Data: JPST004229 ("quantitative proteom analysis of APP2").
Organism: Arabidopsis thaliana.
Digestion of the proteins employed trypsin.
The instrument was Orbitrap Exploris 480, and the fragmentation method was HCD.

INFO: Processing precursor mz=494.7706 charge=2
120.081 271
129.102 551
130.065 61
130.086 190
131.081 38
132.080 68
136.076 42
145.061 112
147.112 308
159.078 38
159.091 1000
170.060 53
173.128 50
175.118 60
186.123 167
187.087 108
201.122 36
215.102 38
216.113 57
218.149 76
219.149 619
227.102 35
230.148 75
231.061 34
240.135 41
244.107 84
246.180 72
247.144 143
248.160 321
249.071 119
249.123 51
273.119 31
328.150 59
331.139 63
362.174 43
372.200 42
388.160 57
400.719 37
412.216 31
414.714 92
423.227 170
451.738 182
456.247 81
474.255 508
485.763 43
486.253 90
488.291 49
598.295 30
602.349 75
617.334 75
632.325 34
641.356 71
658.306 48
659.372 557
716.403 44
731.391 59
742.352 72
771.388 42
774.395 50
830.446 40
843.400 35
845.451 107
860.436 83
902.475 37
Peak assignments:
- 147.112: y(1) +K
- 218.149: y(2) +A
- 632.325: y(6)
- 731.391: y(7) +V
- 860.436: y(8) +E
- 658.306: b(6)
- 771.388: b(7) +I
- 129.102: y(1)-H2O
- 130.086: y(1)-NH3
- 201.122: y(2)-NH3
- 843.400: y(8)-NH3
- 240.135: b(2)-H2O
- 230.148: a(2)
- 485.763: p-H2O^2
- 486.253: p-NH3^2
Top candidate: KEVDDAIAK (prob. 0.90)
Modifications: none
Elemental formula: C42H73N11O16
Monoisotopic mass: 987.5237 Da
Error: +3.0 ppm
Backbone bonds with an ion: 6 of 8